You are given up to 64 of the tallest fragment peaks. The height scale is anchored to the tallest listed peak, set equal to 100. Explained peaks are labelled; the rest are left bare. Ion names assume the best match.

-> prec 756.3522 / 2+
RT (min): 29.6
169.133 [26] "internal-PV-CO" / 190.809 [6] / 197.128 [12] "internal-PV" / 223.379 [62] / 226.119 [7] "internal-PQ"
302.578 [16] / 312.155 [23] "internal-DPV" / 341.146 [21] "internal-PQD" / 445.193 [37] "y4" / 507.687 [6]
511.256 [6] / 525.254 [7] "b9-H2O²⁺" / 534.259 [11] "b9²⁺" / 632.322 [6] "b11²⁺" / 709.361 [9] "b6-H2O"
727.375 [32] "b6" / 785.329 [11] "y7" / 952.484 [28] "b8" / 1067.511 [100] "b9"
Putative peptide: RKPDETPQDPVDD (highly likely)
Elemental formula: C62H98N18O26 | Precursor mass error: -0.1 ppm | Share of listed intensity explained: 77% | Cleavages seen: 4 of 12 | Protein match: Universal stress protein A-like protein (KK1_030652, A0A151RYQ8)

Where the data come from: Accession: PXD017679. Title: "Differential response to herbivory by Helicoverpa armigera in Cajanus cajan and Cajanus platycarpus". The biological material was derived from Cajanus cajan. Recorded for this sample: material: leaf. The digestion used trypsin. Measurements were performed with Q Exactive HF as the instrument.